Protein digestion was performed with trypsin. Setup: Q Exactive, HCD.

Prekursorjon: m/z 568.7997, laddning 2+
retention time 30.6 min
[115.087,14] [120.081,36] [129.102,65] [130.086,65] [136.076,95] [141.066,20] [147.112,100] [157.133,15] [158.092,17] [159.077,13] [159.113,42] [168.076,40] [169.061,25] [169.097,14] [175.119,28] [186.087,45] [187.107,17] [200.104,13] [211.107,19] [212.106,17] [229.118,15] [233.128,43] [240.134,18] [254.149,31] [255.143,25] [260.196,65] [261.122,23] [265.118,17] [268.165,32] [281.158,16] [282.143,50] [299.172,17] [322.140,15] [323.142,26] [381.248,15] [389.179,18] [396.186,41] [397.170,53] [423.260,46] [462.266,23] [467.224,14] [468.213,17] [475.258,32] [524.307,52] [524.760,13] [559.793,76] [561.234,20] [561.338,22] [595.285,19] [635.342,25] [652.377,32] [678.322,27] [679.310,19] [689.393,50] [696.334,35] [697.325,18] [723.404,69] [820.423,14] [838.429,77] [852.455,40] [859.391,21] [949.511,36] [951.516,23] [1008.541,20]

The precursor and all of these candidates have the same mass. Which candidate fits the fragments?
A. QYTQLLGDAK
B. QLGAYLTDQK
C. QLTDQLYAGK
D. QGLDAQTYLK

D (QGLDAQTYLK).

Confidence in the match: 99%
Ion assignments:
129.102 y1-H2O+
130.086 y1-NH3+
136.076 imm Y
147.112 y1+
158.092 a2+
168.076 b2-H2O+
169.061 b2-NH3+
186.087 b2+
200.104 internal-AQ
229.118 internal-LD
260.196 y2+
265.118 internal-TY
281.158 b3-H2O+
282.143 b3-NH3+
299.172 b3+
396.186 b4-H2O+
397.170 b4-NH3+
423.260 y3+
467.224 b5-H2O+
468.213 b5-NH3+
524.307 y4+
559.793 prec-H2O++
595.285 b6-H2O+
635.342 y5-NH3+
696.334 b7-H2O+
723.404 y6+
820.423 y7-H2O+
838.429 y7+
859.391 b8-H2O+
951.516 y8+
1008.541 y9+